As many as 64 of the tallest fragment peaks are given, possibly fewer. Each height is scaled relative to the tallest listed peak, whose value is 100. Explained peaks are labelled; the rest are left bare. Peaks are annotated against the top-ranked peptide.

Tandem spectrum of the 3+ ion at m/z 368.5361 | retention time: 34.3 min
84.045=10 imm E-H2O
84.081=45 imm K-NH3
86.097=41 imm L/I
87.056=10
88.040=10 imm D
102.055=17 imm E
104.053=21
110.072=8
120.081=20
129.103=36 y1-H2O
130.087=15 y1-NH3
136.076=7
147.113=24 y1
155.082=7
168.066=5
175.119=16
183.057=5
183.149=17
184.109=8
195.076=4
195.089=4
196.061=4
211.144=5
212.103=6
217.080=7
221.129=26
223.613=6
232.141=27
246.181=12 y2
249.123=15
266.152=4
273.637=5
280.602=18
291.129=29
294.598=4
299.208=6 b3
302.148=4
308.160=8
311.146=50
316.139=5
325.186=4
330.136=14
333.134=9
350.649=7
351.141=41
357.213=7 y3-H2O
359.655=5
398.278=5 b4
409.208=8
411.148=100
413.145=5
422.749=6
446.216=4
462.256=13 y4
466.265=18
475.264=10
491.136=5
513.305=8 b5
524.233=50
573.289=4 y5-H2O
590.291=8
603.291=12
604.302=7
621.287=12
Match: KLGVDESEVK (high)
Molecular formula: C47H82N12O18
Mass error: -0.5 ppm
Bond coverage: 6 of 9
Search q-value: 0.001
Protein match: Acyl carrier protein (acpP, D8DXQ0)
Location: 15-24
Order taken from the database: K1-G3, S7-E8

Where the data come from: Source organism: Segatella baroniae B14. Sample conditions: strain: B14; material: cells; medium: M2-B. Cleaved with trypsin. Run on Q Exactive HF, fragmented with HCD.